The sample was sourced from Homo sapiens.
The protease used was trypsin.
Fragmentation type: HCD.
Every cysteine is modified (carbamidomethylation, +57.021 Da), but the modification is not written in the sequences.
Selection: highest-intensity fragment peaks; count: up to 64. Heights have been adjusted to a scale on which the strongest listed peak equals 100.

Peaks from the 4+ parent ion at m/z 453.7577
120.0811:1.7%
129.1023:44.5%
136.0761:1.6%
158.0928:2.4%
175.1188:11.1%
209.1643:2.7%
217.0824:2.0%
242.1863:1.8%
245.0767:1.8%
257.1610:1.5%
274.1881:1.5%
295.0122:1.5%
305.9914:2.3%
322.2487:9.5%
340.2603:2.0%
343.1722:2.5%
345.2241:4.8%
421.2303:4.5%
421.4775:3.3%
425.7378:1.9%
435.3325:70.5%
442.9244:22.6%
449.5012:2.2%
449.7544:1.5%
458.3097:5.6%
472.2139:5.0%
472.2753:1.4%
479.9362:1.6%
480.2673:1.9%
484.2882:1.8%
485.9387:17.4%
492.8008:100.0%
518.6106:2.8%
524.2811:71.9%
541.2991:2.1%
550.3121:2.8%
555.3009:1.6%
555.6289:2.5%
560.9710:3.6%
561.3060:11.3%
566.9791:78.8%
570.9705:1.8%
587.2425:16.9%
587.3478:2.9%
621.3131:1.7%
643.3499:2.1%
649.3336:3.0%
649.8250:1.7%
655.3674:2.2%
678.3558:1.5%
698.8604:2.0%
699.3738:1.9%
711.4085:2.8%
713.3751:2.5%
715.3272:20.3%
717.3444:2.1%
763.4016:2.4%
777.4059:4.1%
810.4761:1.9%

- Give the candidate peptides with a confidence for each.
  LKDEARDLRQELAVR (0.99)

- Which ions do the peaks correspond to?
  y1 175.1188
y2 274.1881
y3 345.2241
y4 458.3097
y5 587.3478
y8^2+ 492.8008
y9^2+ 550.3121
y11^3+ 442.9244
y12^3+ 485.9387
y13^3+ 524.2811
y14^3+ 566.9791
b2 242.1863
y1-NH3 158.0928
y2-NH3 257.1610
y8-NH3^2+ 484.2882
y11-NH3^2+ 655.3674
y13-NH3^2+ 777.4059
parent-NH3^4+ 449.5012
internal DE-CO 217.0824
internal DE 245.0767
internal ARD 343.1722
internal DEAR 472.2139
parent-NH3^4+ iso1 449.7544

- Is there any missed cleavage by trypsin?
  Yes: after K2, R6 and R9 (3 in all).

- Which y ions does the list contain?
  y1, y2, y3, y4, y5, y8, y9, y11, y12, y13 and y14.

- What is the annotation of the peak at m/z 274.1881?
  The m/z 274.1881 peak is y2, meaning the last 2 residues (VR), charge 1+.